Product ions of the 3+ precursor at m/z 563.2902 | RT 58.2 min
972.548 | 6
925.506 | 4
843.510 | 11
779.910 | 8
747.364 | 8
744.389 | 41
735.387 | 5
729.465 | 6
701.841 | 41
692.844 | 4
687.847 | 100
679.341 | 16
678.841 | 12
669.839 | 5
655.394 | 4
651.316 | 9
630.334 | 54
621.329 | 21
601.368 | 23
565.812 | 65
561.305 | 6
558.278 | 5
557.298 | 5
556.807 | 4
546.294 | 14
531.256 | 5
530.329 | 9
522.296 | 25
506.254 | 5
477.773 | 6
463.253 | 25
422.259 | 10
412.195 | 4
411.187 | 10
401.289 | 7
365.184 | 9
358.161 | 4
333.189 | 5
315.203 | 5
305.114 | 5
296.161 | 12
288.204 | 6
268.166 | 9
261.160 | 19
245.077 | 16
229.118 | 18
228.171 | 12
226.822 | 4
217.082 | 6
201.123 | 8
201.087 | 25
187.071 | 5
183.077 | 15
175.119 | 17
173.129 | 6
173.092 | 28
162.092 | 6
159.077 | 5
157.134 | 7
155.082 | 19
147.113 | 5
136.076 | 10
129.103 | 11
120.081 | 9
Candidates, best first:
* EALDESAENKAELLR (0.99)
Modified residues: none
Molecular formula: C70H118N20O28
Error: +3.7 ppm
Intensity explained: 68%
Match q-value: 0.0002
Observed mass: 1686.849 Da
Residues whose order the peaks leave open: none
Explained peaks:
mz,ion
175.119,y1+
288.204,y2+
401.289,y3+
530.329,y4+
601.368,y5+
729.465,y6+
843.510,y7+
422.259,y7++
972.548,y8+
522.296,y9++
565.812,y10++
630.334,y11++
687.847,y12++
744.389,y13++
779.910,y14++
201.087,b2+
477.773,y8-H2O++
556.807,y10-H2O++
557.298,y10-NH3++
621.329,y11-H2O++
678.841,y12-H2O++
735.387,y13-H2O++
183.077,b2-H2O+
296.161,b3-H2O+
411.187,b4-H2O+
173.092,a2+
159.077,int(SA)
201.123,int(LD-CO)
217.082,int(ES)
229.118,int(LD)
245.077,int(DE)
358.161,int(LDE)
679.341,y12-H2O++ iso1

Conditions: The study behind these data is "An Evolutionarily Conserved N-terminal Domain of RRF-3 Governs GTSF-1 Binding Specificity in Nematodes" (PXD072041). Species listed for the study: Caenorhabditis briggsae and Pristionchus pacificus. Sample details: material: whole animals (gravid adults); genotype: wild type; treatment: IgG control (rabbit IgG); time: adult; extract: immunoprecipitation. The digestion used trypsin. Measured on Q Exactive Plus (HCD).